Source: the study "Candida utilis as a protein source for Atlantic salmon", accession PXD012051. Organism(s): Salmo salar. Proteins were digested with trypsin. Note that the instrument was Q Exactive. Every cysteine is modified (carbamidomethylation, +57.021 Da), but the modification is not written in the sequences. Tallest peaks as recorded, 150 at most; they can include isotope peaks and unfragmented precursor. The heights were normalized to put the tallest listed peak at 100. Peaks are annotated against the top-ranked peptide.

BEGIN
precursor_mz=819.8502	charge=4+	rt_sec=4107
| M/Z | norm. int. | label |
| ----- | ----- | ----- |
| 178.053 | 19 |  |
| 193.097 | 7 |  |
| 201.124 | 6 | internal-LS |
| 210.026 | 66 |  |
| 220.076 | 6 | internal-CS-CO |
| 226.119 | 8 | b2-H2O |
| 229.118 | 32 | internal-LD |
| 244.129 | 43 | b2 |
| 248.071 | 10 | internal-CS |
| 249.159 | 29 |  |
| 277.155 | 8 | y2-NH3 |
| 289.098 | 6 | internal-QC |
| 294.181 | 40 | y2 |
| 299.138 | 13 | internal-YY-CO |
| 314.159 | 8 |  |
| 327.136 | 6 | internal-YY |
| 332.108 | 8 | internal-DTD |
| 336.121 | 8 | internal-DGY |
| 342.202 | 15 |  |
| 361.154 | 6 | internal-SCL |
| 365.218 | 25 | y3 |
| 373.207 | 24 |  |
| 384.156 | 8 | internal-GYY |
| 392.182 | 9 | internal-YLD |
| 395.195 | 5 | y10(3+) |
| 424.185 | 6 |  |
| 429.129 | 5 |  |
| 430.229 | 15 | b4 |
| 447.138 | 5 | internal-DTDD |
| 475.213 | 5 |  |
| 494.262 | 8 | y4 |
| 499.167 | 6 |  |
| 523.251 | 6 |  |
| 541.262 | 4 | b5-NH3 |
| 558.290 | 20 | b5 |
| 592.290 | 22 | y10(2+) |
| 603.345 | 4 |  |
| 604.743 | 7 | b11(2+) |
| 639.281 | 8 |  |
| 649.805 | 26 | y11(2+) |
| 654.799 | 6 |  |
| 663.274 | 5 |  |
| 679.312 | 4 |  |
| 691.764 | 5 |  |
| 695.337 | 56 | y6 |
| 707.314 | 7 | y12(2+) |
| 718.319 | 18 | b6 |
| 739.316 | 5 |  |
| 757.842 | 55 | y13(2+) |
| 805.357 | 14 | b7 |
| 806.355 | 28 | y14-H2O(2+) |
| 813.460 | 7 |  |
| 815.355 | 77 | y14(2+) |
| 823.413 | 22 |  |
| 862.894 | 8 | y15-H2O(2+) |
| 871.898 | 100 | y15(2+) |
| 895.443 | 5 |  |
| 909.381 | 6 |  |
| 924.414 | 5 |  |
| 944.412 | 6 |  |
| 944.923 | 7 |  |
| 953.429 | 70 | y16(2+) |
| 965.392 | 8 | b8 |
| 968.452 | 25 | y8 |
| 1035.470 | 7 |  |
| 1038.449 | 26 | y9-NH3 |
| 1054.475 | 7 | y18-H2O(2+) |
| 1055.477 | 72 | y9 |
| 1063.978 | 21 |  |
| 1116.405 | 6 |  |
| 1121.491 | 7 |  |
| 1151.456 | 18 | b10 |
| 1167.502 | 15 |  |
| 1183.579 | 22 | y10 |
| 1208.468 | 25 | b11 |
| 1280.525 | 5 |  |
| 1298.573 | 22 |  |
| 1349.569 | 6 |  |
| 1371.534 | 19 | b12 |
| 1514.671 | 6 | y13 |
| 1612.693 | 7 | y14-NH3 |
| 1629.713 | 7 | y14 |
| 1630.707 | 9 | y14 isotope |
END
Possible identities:
  KDSVQCSCADGYYLDTDDKSCLSNEAFK (very strong, 99%)
Mods: only the fixed ones | Monoisotopic mass: 3275.3693 Da | Backbone bonds with an ion: 21 of 27 | From protein: coagulation factor Xa (f10, A0A1S3MXE9) | Protein positions: 141-168 | Protein's organism: Salmo salar | Precursor neutral mass: 3275.372 Da